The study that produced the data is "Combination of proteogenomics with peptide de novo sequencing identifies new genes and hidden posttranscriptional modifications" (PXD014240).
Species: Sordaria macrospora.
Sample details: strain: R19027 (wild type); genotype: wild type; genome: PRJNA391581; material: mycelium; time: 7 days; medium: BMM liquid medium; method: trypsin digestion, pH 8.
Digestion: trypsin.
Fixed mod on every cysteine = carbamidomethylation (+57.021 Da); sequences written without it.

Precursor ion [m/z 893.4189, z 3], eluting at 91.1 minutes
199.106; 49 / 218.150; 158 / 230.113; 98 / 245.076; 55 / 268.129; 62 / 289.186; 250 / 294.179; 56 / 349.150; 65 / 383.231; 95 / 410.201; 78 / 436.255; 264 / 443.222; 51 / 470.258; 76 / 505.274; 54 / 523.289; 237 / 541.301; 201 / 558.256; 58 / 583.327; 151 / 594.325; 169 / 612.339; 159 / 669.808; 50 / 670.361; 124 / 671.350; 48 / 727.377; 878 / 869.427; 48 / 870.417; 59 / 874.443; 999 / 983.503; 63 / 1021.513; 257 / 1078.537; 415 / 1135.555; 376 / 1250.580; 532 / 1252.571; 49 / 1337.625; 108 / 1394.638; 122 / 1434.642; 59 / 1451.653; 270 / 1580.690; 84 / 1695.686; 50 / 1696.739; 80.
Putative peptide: AASPTLAGSNLDEGGSN[+0.9840]GGFFGSFFAAK
Confidence in the match: 0.98
Modified residues: deamidation on N17
Mass error: +2.0 ppm
Intensity explained: 89%
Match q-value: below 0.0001
Organism: Sordaria macrospora
Measured neutral mass: 2677.235 Da
Fragment ions: y2 at 218.150 | y3 at 289.186 | y4 at 436.255 | y5 at 583.327 | y6 at 670.361 | y7 at 727.377 | y8 at 874.443 | y9 at 1021.513 | y10 at 1078.537 | y11 at 1135.555 | y12 at 1250.580 | y13 at 1337.625 | y14 at 1394.638 | y15 at 1451.653 | y16 at 1580.690 | b3 at 230.113 | b6 at 541.301 | b7 at 612.339 | b10 at 870.417 | b11 at 983.503 | y15-17 at 1434.642 | b5-18 at 410.201 | b6-18 at 523.289 | b7-18 at 594.325 | internal-PT at 199.106 | internal-DE at 245.076 | internal-PTLA at 383.231